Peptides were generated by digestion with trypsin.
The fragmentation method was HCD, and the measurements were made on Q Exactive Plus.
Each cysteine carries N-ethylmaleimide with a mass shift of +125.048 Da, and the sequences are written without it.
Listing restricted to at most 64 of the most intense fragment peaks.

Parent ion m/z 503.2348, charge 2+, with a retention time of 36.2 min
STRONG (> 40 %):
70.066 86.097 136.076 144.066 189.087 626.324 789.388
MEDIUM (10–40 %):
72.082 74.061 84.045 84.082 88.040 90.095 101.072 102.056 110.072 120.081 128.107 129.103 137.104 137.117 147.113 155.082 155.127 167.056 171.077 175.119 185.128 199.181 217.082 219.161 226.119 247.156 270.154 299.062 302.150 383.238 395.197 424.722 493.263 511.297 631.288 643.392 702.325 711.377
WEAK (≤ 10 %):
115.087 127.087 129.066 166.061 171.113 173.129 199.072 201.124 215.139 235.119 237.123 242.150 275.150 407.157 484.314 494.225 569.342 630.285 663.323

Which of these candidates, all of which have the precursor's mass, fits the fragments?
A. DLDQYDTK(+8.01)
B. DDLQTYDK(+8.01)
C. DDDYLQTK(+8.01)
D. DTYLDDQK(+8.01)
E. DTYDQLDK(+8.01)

Answer: E

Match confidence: firm, 99%
Assignments:
imm T: 74.061
imm Q-NH3: 84.045
imm L/I: 86.097
a1: 88.040
imm Q: 101.072
imm Y: 136.076
y1-H2O: 137.117
y1: 155.127
a2: 189.087
b2-H2O: 199.072
b2: 217.082
y2: 270.154
y3: 383.238
y6++: 395.197
int. YDQ: 407.157
p-H2O++: 494.225
y4: 511.297
y5: 626.324
y6: 789.388